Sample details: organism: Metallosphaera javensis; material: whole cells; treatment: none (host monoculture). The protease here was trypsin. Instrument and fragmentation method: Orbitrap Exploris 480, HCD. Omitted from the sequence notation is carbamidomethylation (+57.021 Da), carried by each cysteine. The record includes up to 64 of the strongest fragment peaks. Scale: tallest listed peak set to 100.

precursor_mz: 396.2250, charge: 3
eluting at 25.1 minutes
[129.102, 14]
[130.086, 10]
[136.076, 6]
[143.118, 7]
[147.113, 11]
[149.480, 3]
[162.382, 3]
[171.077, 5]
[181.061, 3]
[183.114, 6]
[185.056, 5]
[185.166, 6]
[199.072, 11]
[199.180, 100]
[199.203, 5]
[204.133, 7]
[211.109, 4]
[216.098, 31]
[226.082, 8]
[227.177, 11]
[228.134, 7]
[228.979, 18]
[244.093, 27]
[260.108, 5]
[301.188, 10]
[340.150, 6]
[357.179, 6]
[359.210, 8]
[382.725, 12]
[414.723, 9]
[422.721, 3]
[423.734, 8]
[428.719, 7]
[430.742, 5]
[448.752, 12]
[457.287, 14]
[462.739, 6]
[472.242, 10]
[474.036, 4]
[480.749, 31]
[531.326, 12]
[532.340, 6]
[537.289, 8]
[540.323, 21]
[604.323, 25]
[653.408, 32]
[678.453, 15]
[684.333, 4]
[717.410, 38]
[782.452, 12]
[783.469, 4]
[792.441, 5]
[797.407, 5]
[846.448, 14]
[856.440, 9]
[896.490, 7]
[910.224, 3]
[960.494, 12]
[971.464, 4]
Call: LINELM(+15.99)RPGK, probability 99%
Modified residues: oxidation on M6
Elemental formula: C51H91N15O15S
Error: -0.7 ppm
Backbone bonds with an ion: 9 of 9
Observed mass: 1185.653 Da
Stretches of unproven order: none
Fragment ions: 129.10 -> y1-H2O; 130.09 -> y1-NH3; 147.11 -> y1; 199.18 -> a2; 204.13 -> y2; 216.10 -> internal-NE-CO; 226.08 -> internal-NE-H2O; 227.18 -> b2; 228.13 -> internal-IN; 244.09 -> internal-NE; 301.19 -> y3; 357.18 -> internal-INE; 359.21 -> y6²⁺; 414.72 -> y7-H2O²⁺; 423.73 -> y7²⁺; 448.75 -> y8-CH4SO²⁺; 457.29 -> y4; 472.24 -> y8-NH3²⁺; 480.75 -> y8²⁺; 537.29 -> y9²⁺; 540.32 -> y5-CH4SO; 604.32 -> y5; 653.41 -> y6-CH4SO; 717.41 -> y6; 782.45 -> y7-CH4SO; 846.45 -> y7; 896.49 -> y8-CH4SO; 960.49 -> y8